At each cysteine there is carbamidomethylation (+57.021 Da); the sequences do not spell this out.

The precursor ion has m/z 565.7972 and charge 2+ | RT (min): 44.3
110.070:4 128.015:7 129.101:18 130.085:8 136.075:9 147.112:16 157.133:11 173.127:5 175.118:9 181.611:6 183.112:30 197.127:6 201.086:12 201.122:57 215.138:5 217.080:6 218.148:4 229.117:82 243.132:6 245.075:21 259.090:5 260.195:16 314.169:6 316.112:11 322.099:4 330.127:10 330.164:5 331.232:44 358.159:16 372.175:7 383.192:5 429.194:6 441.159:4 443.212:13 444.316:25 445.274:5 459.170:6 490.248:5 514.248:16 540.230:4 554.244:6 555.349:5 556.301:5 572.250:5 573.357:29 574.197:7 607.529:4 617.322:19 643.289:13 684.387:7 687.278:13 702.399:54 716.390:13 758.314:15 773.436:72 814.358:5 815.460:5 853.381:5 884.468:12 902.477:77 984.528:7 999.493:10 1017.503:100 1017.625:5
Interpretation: LDEAEQ(+0.98)LALK - 0.50; alternatively LDEAEQ(+0.98)IALK - 0.50
The I/L forms fit the peaks equally well.
Precursor neutral mass: 1129.580 Da
Fragment matches for the leading candidate: 129.101 is y_1-H2O, 130.085 is y_1-NH3, 147.112 is y_1, 201.086 is int(EA), 201.122 is a_2, 215.138 is int(Q(+0.98)L-CO), 217.080 is int(DE-CO), 229.117 is b_2, 243.132 is int(Q(+0.98)L), 245.075 is int(DE), 259.090 is int(EQ(+0.98)), 260.195 is y_2, 314.169 is int(Q(+0.98)LA), 316.112 is int(DEA), 330.127 is int(EAE), 330.164 is a_3, 331.232 is y_3, 358.159 is b_3, 372.175 is int(EQ(+0.98)L), 429.194 is b_4, 443.212 is int(AEQ(+0.98)L), 444.316 is y_4, 459.170 is int(EAEQ(+0.98)), 540.230 is b_5-H2O, 573.357 is y_5, 684.387 is y_6-H2O, 687.278 is b_6, 702.399 is y_6, 773.436 is y_7, 853.381 is b_8-H2O, 884.468 is y_8-H2O, 902.477 is y_8, 999.493 is y_9-H2O, 1017.503 is y_9

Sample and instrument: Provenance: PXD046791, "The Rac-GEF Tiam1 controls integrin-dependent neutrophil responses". In terms of species, the sample is from Mus musculus. The sample: material: neutrophils; treatment: fMLP; bait GST-Rac1-G15A; extract: GST-Rac1-G15A pull-down, high-pH reversed-phase fractions. Protease for the digest: trypsin. Measured on Orbitrap Fusion Lumos (HCD).